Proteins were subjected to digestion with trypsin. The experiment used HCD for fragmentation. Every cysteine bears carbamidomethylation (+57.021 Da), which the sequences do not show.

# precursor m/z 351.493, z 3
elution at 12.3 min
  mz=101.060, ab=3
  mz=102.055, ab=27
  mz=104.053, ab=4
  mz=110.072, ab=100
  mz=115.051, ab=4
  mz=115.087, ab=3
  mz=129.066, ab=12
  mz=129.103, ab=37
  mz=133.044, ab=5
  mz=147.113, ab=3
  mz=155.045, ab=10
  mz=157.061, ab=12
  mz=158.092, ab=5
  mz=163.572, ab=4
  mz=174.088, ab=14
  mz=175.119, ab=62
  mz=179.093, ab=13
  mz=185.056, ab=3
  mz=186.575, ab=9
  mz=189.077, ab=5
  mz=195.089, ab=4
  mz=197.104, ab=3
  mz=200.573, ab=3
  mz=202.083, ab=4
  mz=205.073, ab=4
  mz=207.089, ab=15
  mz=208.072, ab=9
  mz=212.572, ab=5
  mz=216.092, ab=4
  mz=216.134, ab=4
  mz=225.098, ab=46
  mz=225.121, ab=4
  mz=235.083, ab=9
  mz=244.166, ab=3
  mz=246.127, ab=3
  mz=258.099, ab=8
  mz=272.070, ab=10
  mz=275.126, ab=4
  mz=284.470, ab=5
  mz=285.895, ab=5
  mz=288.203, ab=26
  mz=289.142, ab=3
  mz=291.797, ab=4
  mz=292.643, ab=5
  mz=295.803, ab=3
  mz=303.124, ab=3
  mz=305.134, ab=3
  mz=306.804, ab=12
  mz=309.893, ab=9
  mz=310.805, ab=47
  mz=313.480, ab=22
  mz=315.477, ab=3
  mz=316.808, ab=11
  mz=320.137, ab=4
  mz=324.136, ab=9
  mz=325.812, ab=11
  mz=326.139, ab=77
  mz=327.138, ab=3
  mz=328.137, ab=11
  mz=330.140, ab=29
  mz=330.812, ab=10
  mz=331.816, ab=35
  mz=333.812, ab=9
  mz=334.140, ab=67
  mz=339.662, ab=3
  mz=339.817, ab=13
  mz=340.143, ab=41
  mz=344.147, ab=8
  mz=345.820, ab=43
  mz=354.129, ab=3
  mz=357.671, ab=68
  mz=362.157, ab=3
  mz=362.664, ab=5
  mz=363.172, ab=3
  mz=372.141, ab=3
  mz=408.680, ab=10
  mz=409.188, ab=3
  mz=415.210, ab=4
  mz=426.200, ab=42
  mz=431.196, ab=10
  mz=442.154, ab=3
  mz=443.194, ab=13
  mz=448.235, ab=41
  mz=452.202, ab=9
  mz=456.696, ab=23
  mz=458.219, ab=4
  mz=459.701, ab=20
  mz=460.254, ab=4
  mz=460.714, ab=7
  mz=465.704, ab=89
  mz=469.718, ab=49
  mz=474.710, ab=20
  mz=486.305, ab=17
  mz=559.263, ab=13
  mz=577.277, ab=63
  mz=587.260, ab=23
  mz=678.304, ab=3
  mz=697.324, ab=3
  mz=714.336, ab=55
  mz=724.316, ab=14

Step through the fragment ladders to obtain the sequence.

Converting the precursor at m/z 351.493 (3+) to neutral mass gives 1051.457 Da.

Take water plus a proton (19.018) as the start and read the y series from the C-terminus:
y1 175.119: +156.101 = R
y2 288.203: +113.084 = L/I
y3 448.235: +160.032 = C(+57.02)
y4 577.277: +129.042 = E
y5 714.336: +137.059 = H
Step from the final y ion to the whole peptide (MH+): 338.13 = a gap, left open

Together the steps give [338.13 Da]HECLR, with each open stretch written as its mass. Leu and Ile weigh the same, so both are written L.

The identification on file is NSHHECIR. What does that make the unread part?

- NSH: calculated 338.134, observed 338.13
The peptide's calculated mass is 1051.462 Da.

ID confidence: 90%
Matched peaks: 110.072 Imm-H, 357.671 y5^2+, 577.277 y4, 175.119 y1, 714.336 y5, 469.718 y7^2+, 345.820 prec-NH3^3+, 426.200 y6^2+, 448.235 y3, 102.055 Imm-E, 288.203 y2, 313.480 y7^3+, 174.088 a2, 559.263 y4-H2O, 344.147 int SHH-H2O, 460.714 y7-H2O^2+, 158.092 y1-NH3, 284.470 y6^3+, 133.044 Imm-C(cam), 202.083 b2, 303.124 b5^2+, 362.157 int SHH, 289.142 y4^2+, 185.056 b2-NH3